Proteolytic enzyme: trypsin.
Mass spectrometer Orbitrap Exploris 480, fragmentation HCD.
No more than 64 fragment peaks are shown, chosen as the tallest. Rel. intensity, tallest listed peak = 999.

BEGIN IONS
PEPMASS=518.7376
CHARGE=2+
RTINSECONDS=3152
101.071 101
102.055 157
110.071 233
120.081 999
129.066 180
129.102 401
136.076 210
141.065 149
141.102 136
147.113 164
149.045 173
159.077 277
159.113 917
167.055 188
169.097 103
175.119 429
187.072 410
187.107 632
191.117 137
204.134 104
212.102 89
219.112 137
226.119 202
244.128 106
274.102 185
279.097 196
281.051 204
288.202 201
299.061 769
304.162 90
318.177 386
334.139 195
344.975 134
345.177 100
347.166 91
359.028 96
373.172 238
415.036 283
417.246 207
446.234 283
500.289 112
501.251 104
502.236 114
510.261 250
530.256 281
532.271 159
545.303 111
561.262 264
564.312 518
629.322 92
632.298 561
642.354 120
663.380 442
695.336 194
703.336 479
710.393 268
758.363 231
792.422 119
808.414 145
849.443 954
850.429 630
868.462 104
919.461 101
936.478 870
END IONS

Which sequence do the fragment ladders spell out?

The 2+ precursor at m/z 518.7376 corresponds to a neutral mass of 1035.461 Da.

y ladder from the C-terminus, baseline water + proton = 19.018:
y1 175.119: +156.101 = R
y3 347.166: +172.047 = possibly D + G (order not shown)
y4 446.234: +99.068 = V
y5 561.262: +115.028 = D
y6 632.298: +71.036 = A
y7 703.336: +71.038 = A
The gap from the last y ion to the whole peptide (MH+) is 333.13, which corresponds to possibly F + W, or M(+15.99) + W (order not shown)

For the b series, read from the N-terminus and start from a proton (1.007):
b 187.072: +186.065 = possibly W, or A + D, or E + G (order not shown)
b 334.139: +147.067 = F

From these steps alone: (186.065 Da)FAADV(172.047 Da)R.

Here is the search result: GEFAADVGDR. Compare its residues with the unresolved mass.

- GE: calculated 186.064, observed 186.065
- GD: calculated 172.048, observed 172.047
Its calculated mass is 1035.462 Da, and the precursor gives 1035.461.

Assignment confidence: almost certain, 99%
Peak assignments:
- imm E, 102.055
- imm F, 120.081
- a2, 159.077
- y1, 175.119
- b2, 187.072
- b3, 334.139
- y3, 347.166
- y4, 446.234
- y5, 561.262
- y6, 632.298
- y7, 703.336
Likely also present: VSGEVFVNGK [z=2] - y1 147.113, b2 187.107, y2 204.134, b3 244.128, y3 318.177, b4 373.172, y4 417.246, y5 564.312, y6 663.380, y7 792.422, y8 849.443, y9 936.478